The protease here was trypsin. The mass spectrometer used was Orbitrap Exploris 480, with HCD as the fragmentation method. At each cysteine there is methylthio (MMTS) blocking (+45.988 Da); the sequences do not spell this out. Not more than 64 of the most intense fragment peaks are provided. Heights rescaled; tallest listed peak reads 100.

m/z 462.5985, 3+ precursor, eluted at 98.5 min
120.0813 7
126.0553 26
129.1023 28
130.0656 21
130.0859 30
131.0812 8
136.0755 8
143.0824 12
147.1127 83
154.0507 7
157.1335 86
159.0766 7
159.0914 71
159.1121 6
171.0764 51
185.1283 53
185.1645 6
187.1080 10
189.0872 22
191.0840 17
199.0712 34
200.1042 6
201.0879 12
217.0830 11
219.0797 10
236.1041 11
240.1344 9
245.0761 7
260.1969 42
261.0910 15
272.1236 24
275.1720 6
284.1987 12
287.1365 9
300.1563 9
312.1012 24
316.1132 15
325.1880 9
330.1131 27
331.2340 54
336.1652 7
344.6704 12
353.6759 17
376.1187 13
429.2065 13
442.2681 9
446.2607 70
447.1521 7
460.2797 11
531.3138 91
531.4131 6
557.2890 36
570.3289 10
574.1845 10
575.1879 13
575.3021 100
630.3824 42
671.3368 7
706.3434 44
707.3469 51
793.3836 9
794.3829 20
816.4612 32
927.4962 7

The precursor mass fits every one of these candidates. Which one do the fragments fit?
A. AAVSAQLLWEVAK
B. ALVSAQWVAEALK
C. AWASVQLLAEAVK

ALVSAQWVAEALK, labeled B. Matching the b and y ions to the spectrum gives 4 for A, 11 for B and 4 for C.

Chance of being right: 99%
Ions assigned:
y1 147.11
y2 260.20
y3 331.23
y4 460.28
y5 531.31
y6 630.38
y7 816.46
b2 185.13
b3 284.20
b5 442.27
b6 570.33
y1-H2O 129.10
y1-NH3 130.09
y8-NH3 927.50
a2 157.13
internal SA-CO 131.08
internal SA 159.08
internal VS-CO 159.11
internal VS 187.11
internal AQ 200.10
internal AE 201.09
internal AEA 272.12
internal SAQ 287.14
internal VAE 300.16
imm(W) 159.09